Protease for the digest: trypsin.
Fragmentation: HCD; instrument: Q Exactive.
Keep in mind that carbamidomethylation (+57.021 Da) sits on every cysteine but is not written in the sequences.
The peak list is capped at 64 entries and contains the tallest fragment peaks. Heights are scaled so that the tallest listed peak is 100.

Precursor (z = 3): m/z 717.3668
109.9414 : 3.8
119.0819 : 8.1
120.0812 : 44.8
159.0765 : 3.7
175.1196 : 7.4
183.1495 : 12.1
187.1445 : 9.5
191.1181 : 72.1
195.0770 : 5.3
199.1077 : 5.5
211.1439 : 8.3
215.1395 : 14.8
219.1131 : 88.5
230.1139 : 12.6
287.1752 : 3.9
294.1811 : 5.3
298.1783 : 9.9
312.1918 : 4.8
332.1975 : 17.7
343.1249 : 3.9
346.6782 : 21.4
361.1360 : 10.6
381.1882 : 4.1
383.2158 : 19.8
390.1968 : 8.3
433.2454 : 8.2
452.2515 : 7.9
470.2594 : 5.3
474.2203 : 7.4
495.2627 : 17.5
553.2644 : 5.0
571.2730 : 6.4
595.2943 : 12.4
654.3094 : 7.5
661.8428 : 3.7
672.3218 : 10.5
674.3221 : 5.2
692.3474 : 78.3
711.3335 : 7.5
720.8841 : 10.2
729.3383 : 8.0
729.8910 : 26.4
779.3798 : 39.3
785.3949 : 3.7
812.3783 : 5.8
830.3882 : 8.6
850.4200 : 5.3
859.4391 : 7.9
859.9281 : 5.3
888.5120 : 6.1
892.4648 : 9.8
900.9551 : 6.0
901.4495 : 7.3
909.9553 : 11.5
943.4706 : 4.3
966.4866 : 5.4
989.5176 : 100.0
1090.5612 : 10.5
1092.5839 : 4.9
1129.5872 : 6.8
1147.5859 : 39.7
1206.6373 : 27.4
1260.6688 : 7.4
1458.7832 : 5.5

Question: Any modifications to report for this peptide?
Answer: No, nothing to report.

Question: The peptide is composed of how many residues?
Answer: 21 residues in total.

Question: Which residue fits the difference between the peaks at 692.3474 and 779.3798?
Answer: The observed gap, 87.0324, agrees with the residue mass of serine (S), 87.0320.

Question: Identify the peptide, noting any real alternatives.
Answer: AFLTGSDPTLGTPLSPPDHAR
Estimated confidence: 0.99

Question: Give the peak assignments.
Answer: y1 at 175.1196 | y3 at 383.2158 | y5 at 595.2943 | y6 at 692.3474 | y6++ at 346.6782 | y7 at 779.3798 | y7++ at 390.1968 | y8 at 892.4648 | y9 at 989.5176 | y9++ at 495.2627 | y10 at 1090.5612 | y11 at 1147.5859 | y12 at 1260.6688 | y14 at 1458.7832 | y14++ at 729.8910 | y17++ at 859.4391 | y18++ at 909.9553 | b2 at 219.1131 | b3 at 332.1975 | b4 at 433.2454 | y7-H2O++ at 381.1882 | y11-H2O at 1129.5872 | y14-H2O++ at 720.8841 | y17-H2O++ at 850.4200 | y18-H2O++ at 900.9551 | y18-NH3++ at 901.4495 | b7-H2O at 674.3221 | a2 at 191.1181 | internal TG at 159.0765 | internal PL-CO at 183.1495 | internal LT-CO at 187.1445 | internal PT at 199.1077 | internal PL at 211.1439 | internal LT at 215.1395 | internal PTL-H2O at 294.1811 | internal PLS at 298.1783 | internal PTL at 312.1918 | internal TGSD at 361.1360 | internal PTLGT at 470.2594 | F immonium at 120.0812